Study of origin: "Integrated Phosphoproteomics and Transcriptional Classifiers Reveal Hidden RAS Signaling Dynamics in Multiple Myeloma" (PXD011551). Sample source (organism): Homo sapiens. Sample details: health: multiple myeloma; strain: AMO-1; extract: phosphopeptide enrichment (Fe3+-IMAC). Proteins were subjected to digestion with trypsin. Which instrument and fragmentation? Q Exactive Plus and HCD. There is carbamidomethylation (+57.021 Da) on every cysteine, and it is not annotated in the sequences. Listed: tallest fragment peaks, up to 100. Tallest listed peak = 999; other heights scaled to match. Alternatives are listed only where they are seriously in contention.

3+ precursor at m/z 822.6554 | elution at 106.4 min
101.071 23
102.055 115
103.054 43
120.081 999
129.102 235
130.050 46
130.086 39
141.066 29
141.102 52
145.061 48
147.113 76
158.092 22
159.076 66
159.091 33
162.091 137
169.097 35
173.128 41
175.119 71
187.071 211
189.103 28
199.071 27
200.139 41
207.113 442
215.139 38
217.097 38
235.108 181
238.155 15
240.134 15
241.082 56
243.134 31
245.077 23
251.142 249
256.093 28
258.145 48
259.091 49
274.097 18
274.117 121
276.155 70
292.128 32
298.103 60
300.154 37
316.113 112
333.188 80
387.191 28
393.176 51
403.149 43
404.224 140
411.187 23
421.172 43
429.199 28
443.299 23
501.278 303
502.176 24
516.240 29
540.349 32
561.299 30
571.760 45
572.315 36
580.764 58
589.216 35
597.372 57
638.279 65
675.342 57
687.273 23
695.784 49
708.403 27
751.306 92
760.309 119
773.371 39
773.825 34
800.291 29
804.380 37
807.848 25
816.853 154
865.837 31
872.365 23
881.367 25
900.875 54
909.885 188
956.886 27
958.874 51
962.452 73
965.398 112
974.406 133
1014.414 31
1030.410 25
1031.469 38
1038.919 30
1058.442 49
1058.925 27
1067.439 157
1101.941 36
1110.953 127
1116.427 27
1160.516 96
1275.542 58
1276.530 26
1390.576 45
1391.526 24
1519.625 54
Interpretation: FSGEEGEIEDDES[+79.9663]GTENREEK
How sure: confident
Calculated monoisotopic mass: 2464.9391 Da
Precursor mass error: +2.1 ppm
Bonds covered: 11 of 20
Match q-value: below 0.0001
Source protein: Thyroid hormone receptor-associated protein 3 (THRAP3, Q9Y2W1)
Location: 927-947
Organism: Homo sapiens
Measured neutral mass: 2464.944 Da
Residues the ladder does not order: F1-S2, G6-E7, I8-S13, G14-T15, R18-E19
Assigned peaks: 102.055 E immonium | 120.081 F immonium | 129.102 y1-18 | 130.086 y1-17 | 141.066 int. GT-18 | 145.061 int. SG | 147.113 y1 | 159.076 int. GT | 187.071 int. GE | 207.113 a2 | 215.139 int. EI-28 | 217.097 b2-18 | 235.108 b2 | 241.082 int. EE-18 | 243.134 int. EI | 245.077 int. ED | 258.145 y2-18 | 259.091 int. EE | 274.117 b3-18 | 276.155 y2 | 292.128 b3 | 298.103 int. GEE-18 | 300.154 int. GEI | 316.113 int. GEE | 387.191 y3-18 | 393.176 a4 | 403.149 int. SGEE | 421.172 b4 | 429.199 int. EGEI | 516.240 y9-98^2 | 561.299 y4 | 580.764 y10-98^2 | 638.279 y11-98^2 | 675.342 y5 | 695.784 y12-98^2 | 760.309 y13-98^2 | 800.291 y13-18^2 | 804.380 y6 | 816.853 y14-98^2 | 865.837 y14^2 | 881.367 y15-98^2 | 909.885 y16-98^2 | 958.874 y16^2 | 962.452 y8 | 974.406 y17-98^2 | 1031.469 y9-98 | 1038.919 y18-98^2 | 1067.439 y19-98^2 | 1110.953 y20-98^2 | 1116.427 y19^2 | 1160.516 y10-98 | 1275.542 y11-98 | 1390.576 y12-98 | 1519.625 y13-98